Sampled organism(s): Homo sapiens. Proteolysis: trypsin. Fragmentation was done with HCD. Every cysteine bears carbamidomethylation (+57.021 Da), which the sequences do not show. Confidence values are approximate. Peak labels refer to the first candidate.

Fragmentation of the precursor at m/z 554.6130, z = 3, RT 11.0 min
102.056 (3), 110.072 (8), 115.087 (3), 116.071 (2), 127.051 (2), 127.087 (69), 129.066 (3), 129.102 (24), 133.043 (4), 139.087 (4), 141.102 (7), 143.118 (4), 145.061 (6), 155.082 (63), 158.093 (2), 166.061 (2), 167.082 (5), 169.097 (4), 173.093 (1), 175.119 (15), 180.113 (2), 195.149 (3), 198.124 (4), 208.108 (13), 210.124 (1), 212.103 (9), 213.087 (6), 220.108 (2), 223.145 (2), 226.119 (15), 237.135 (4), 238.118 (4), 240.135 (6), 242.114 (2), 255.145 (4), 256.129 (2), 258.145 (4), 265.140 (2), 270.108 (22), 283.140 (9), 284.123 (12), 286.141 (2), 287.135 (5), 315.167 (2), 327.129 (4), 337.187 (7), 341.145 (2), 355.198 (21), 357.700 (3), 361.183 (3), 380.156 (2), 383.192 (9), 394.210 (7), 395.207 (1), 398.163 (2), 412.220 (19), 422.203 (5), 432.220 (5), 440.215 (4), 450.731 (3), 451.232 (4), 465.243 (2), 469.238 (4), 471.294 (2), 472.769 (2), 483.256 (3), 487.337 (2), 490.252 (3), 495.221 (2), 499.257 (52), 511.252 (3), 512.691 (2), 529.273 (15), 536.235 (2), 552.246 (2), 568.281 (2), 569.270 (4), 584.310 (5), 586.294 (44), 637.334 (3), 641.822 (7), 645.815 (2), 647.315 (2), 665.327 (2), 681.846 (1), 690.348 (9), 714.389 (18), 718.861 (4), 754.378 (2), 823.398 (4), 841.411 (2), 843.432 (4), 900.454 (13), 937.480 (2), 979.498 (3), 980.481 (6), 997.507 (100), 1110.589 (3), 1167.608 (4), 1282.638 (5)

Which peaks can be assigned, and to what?
175.119 y1 +R, 361.183 y3 +GE, 432.220 y4 +A, 529.273 y5 +P, 265.140 y5²⁺, 586.294 y6 +G, 714.389 y7 +K, 357.700 y7²⁺, 843.432 y8 +E, 900.454 y9 +G, 450.731 y9²⁺, 997.507 y10 +P, 499.257 y10²⁺, 1110.589 y11 +I, 1167.608 y12 +G, 584.310 y12²⁺, 1282.638 y13 +N[Deamidated], 641.822 y13²⁺, 690.348 y14²⁺ +P, 718.861 y15²⁺ +G, 754.378 y16²⁺ +A, 155.082 b2 +GP, 226.119 b3 +A, 283.140 b4 +G, 495.221 b6 +PN[Deamidated], 552.246 b7 +G, 665.327 b8 +I, 158.093 y1-NH3, 287.135 y2-NH3, 568.281 y6-H2O, 569.270 y6-NH3, 979.498 y10-H2O, 980.481 y10-NH3, 490.252 y10-H2O²⁺, 208.108 b3-H2O, 647.315 b8-H2O, 127.087 a2, 198.124 a3, 255.145 a4, 637.334 a8, 129.066 int AG, 141.102 int PA-CO, 169.097 int PA, 213.087 int PN[Deamidated], 240.135 int EK-H2O, 258.145 int EK, 270.108 int GPN[Deamidated], 284.123 int PGE, 286.141 int N[Deamidated]GI, 315.167 int GEK, 327.129 int GPN[Deamidated]G, 341.145 int AGPN[Deamidated], 383.192 int PN[Deamidated]GI, 412.220 int PGEK, 469.238 int PGEKG, 102.056 Imm-E

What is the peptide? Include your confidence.
GPAGPN[Deamidated]GIPGEKGPAGER (99%)

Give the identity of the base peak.
m/z 997.507 is identified as y10, representing the last 10 residues (PGEKGPAGER), charge 1+.

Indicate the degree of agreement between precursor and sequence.
Expected m/z 554.6129; deviation +0.2 ppm.

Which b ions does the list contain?
b2, b3, b4, b6, b7 and b8.

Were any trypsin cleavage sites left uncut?
Uncut after K12; total 1.